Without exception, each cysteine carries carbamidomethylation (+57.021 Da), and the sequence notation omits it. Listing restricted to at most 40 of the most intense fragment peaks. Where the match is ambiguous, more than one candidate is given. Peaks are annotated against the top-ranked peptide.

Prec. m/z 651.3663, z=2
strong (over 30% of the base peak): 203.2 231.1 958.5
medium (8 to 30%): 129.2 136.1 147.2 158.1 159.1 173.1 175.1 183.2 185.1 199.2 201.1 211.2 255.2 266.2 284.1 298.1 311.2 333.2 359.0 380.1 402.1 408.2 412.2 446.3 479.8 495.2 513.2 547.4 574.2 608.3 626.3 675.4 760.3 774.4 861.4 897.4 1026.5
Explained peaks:
147.2,y1
159.1,immonium W
203.2,a2
231.1,b2
333.2,y2
446.3,y3
479.8,y8²⁺
547.4,y4
675.4,y5
774.4,y6
861.4,y7
958.5,y8
Likeliest peptide: MVLPSVQTIWK (0.99)
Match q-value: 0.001; Source protein: Caveolin-2 (CAV2, P51636); Protein positions: 124-134; Taxon: Homo sapiens

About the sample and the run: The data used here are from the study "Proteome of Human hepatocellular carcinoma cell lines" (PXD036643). The sample material stems from Homo sapiens. Sample conditions: run type: fraction series; strain: HCCLM3; material: cultured cells; health: hepatocellular carcinoma; medium: DMEM with 10% fetal bovine serum; extract: whole-cell lysate tryptic peptides, high-pH reversed-phase fractionated; fraction: 1. The peptides result from digestion with trypsin. Mass spectrometer: Q Exactive HF. Fragmentation method: HCD. MS2 resolution: low (0.5 m/z tolerance).